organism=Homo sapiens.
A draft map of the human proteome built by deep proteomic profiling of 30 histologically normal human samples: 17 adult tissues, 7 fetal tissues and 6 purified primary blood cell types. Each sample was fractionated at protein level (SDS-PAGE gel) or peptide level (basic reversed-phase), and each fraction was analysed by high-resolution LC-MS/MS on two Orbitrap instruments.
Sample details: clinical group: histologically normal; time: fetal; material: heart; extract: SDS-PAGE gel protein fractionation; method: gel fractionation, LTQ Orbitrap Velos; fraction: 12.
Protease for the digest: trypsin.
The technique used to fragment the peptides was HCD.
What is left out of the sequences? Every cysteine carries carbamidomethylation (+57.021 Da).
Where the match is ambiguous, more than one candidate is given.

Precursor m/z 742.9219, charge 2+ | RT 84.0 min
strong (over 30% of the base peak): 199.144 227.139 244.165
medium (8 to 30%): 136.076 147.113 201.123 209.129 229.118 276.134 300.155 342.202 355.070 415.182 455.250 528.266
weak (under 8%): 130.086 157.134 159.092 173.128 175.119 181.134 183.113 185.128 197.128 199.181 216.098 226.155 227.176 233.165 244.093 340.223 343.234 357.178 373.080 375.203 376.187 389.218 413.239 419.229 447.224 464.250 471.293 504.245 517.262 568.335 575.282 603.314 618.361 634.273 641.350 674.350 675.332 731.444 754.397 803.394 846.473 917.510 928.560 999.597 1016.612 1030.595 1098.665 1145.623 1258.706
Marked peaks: y1 = 147.11; y2 = 244.17; y3 = 343.23; y4 = 471.29; y5 = 618.36; y6 = 731.44; y7 = 846.47; y8 = 917.51; y9 = 1030.60; y10 = 1145.62; y11 = 1258.71; b2 = 227.14; b3 = 340.22; b4 = 455.25; b5 = 568.34; b7 = 754.40; y1-NH3 = 130.09; y2-H2O = 226.16; b2-H2O = 209.13; a2 = 199.14; IA-CO internal = 157.13; IA internal = 185.13; VP internal = 197.13; LL-CO internal = 199.18; LD-CO internal = 201.12; LL internal = 227.18; LD internal = 229.12; FQ internal = 276.13; DIA internal = 300.16; LLD internal = 342.20; FQV internal = 375.20; DLF internal = 376.19; LFQ internal = 389.22; LDIA internal = 413.24; DIAD internal = 415.18; ADLF internal = 447.22; DLFQ internal = 504.25
Hits: {"[+42.0106]-ALLDIADLFQVPK": "99%"}
Mods: acetylation on the N-terminus
Formula: C70H113N15O20
Monoisotopic mass: 1483.8286 Da
Cleavages seen: 11 of 12